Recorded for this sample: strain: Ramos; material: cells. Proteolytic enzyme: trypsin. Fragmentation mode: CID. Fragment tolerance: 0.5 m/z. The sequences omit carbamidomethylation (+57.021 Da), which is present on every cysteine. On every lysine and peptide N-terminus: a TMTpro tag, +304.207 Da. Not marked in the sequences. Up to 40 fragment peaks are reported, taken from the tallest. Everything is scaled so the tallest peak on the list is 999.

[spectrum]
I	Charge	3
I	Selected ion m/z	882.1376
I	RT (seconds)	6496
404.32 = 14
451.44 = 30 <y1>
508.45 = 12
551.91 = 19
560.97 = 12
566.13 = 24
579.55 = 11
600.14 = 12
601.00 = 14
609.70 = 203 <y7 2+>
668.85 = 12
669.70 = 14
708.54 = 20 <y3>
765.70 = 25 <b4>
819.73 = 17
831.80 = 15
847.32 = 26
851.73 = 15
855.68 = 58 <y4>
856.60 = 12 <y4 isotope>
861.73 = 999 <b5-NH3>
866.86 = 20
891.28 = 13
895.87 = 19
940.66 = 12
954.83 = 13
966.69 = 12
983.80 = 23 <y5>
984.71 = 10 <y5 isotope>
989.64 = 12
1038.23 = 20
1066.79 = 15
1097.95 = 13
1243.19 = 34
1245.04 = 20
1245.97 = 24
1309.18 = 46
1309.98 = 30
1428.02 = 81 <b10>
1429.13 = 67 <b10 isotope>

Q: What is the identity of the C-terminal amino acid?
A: Lysine, symbol K.

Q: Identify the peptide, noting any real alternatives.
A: VFVDIEFTGDPHQFEQK - very strong, 99%

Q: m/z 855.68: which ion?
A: Peak m/z 855.68 -> y4: the last 4 residues (FEQK), charge 1+.

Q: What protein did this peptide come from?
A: Ubiquitin conjugation factor E4 A (UBE4A, Q14139), residues 725 to 741.

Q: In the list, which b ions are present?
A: b4 and b10.